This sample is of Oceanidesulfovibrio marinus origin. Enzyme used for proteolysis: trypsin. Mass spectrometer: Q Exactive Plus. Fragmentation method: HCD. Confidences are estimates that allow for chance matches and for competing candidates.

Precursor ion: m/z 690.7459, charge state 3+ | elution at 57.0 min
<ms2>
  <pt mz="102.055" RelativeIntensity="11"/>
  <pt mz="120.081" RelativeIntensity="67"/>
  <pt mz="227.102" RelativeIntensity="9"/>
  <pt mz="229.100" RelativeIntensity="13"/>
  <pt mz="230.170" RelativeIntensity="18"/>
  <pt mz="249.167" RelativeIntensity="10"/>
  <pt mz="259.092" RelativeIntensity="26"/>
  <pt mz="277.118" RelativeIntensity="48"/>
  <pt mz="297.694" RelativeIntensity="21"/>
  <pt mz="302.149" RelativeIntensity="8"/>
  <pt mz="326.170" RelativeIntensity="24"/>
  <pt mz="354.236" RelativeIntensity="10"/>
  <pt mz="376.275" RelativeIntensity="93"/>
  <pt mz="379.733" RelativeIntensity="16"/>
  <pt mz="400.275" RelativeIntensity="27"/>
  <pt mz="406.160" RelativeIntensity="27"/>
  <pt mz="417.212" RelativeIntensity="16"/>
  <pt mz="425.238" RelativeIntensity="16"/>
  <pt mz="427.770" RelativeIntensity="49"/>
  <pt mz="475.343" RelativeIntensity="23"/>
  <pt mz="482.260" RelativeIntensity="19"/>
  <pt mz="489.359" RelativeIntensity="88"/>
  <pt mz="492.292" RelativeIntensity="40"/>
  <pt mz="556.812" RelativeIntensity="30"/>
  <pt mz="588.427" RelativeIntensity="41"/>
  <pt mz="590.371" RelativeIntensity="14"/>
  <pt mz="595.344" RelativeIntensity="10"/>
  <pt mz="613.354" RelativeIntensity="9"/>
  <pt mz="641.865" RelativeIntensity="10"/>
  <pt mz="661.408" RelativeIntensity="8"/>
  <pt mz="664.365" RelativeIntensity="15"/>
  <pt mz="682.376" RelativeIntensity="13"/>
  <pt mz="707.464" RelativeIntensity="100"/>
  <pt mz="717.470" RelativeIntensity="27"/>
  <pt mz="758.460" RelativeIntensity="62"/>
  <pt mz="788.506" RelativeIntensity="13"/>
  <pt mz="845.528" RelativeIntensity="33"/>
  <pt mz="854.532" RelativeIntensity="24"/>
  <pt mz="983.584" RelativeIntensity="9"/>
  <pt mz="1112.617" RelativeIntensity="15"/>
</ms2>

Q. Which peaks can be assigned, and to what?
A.
mz,ion
376.28,y1 +K(+229.16)
489.36,y2 +I
588.43,y3 +V
717.47,y4 +E
788.51,y5 +A
845.53,y6 +G
400.28,b2 +(+229.16)-VA
707.46,b5 +PPI
854.53,b6 +F
983.58,b7 +E
1112.62,b8 +E
259.09,int. EE
277.12,int. FE
406.16,int. FEE
102.06,imm E
120.08,imm F
230.17,tag ion

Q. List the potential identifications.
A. (+229.16)-VAPPIFEELGAEVIK(+229.16)
Probability correct: 99%

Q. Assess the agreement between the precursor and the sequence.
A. m/z calculated: 690.7466. Resulting error: -0.9 ppm.